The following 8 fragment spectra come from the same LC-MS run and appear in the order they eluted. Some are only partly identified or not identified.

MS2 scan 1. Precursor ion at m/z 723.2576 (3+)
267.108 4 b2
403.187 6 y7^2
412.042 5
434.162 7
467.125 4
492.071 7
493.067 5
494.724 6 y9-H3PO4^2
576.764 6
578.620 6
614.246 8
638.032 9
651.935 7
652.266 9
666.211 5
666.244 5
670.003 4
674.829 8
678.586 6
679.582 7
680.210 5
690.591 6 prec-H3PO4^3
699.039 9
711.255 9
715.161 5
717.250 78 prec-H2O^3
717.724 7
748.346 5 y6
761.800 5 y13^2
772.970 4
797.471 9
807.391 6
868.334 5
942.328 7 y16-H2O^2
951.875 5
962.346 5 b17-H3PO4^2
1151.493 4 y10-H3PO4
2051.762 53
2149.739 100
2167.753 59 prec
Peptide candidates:
* EHS(ph)PDSDAYNS(ph)GDDKNEK | 60%
* EHS(ph)PDSDAY(ph)NSGDDKNEK | 25%

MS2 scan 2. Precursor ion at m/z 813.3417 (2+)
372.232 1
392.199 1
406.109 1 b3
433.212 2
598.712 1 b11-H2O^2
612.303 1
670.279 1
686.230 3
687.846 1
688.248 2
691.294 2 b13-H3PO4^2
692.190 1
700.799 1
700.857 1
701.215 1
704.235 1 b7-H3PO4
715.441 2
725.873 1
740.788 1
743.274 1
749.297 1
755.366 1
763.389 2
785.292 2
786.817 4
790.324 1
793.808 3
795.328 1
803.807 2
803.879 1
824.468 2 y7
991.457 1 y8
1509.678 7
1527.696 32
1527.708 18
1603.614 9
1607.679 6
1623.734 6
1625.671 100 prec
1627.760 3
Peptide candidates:
* T(ph)HSAGTS(ph)PTITHQK | 70%
* THS(ph)AGTS(ph)PTITHQK | 15%

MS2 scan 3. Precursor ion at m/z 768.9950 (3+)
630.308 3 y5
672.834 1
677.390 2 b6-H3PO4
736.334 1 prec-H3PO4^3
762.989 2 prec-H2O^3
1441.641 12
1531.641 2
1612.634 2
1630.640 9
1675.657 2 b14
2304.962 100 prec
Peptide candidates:
* RPRPST(ph)PAEEDEDDPEQEK | 45%
* RPRPS(ph)TPAEEDEDDPEQEK | 15%

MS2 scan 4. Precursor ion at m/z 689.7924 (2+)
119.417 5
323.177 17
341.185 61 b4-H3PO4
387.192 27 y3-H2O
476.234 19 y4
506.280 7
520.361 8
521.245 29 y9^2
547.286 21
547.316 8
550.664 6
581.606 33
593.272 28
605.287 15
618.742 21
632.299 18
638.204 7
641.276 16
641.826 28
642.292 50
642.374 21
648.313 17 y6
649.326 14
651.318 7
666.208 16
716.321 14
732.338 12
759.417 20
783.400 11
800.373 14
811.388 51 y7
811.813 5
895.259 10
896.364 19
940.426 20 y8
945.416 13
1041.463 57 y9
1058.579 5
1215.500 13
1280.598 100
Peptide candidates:
* GS(ph)ITEYTAAEEK | 85%

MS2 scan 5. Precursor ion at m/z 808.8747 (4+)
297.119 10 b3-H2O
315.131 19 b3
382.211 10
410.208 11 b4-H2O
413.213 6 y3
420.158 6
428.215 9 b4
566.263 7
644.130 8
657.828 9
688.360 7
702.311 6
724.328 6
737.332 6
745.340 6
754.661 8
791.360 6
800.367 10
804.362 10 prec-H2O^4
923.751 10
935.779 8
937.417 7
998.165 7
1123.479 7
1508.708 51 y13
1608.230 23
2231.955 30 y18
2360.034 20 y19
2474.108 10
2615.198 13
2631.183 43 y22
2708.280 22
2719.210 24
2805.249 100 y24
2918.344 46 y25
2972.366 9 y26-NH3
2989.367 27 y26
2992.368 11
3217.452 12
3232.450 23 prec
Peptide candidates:
* ENALSSGTLQEEQRT(ph)PPPGQDTQQFHEK | 45%
* ENALSS(ph)GTLQEEQRTPPPGQDTQQFHEK | 15%
* ENALSSGT(ph)LQEEQRTPPPGQDTQQFHEK | 15%
* ENALS(ph)SGTLQEEQRTPPPGQDTQQFHEK | 10%

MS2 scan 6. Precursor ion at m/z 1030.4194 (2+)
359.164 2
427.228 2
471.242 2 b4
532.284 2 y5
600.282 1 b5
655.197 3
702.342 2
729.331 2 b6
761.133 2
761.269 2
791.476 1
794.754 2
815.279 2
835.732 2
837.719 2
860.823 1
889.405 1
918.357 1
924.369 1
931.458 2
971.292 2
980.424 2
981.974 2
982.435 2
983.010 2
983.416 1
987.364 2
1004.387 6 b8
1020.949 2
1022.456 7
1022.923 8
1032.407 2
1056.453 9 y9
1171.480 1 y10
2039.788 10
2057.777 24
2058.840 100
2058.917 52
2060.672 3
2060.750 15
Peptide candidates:
* IDLEEEC(cam)DPPS(ph)YTAGQR | 50%
* IDLEEEC(cam)DPPSY(ph)TAGQR | 40%

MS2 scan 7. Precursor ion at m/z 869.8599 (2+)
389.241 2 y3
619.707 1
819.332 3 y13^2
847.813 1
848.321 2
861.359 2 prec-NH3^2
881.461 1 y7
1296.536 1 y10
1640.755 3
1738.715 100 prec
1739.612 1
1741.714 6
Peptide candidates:
* TPEDGDY(ph)SYEIIEK | 85%

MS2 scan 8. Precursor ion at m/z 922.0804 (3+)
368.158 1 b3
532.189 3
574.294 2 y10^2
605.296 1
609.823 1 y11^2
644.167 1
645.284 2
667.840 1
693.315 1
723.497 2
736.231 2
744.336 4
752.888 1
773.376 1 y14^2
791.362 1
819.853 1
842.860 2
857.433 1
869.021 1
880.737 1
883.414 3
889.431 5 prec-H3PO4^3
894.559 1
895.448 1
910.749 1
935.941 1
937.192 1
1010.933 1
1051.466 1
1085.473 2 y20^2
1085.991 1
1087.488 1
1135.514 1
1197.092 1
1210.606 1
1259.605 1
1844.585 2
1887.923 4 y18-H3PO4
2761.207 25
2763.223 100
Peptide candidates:
* TEHQVPSSVSS(ph)PDDAMVS(ph)PLKPAPK | 45%
* TEHQVPSS(ph)VSSPDDAMVS(ph)PLKPAPK | 15%
* TEHQVPS(ph)SVSSPDDAMVS(ph)PLKPAPK | 15%
* TEHQVPSSVS(ph)SPDDAMVS(ph)PLKPAPK | 10%

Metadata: The sample was sourced from Homo sapiens. Experimental condition: strain: HEK293T; material: cell lysate; extract: TiO2 phosphopeptide enrichment. Digestion protease: trypsin.